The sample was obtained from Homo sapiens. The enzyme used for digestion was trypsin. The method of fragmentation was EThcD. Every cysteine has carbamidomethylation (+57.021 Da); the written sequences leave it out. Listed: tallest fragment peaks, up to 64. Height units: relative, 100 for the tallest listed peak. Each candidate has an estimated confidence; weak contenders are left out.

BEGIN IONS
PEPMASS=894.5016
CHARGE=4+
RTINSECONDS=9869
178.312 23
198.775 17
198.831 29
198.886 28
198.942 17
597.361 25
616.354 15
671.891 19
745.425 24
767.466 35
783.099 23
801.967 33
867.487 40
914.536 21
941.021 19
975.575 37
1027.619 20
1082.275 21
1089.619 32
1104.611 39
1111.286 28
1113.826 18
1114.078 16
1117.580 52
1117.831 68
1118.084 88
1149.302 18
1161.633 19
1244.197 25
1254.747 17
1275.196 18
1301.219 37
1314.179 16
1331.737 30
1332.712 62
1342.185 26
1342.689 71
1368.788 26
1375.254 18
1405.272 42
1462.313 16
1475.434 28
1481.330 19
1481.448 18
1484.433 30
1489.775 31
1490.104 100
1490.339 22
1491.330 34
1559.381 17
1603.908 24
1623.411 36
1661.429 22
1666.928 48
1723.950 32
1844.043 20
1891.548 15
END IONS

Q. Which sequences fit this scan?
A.
* LNSQRLVFNRPFLMFIVDNNILFLGKVNRP (99%)

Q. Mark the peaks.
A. z5 597.361, c5 616.354, c11++ 671.891, c12++ 745.425, z7 767.466, y20+++ 783.099, c13++ 801.967, c14++ 867.487, z8 914.536, c15++ 941.021, c8 975.575, z9 1027.619, z27+++ 1082.275, c9 1089.619, c18++ 1104.611, z28+++ 1111.286, z29+++ 1149.302, c19++ 1161.633, z21++ 1244.197, z11 1254.747, c21++ 1275.196, z22++ 1301.219, c22++ 1331.737, z12 1368.788, c23++ 1405.272, c25++ 1490.339, c27++ 1603.908, z16+H 1844.043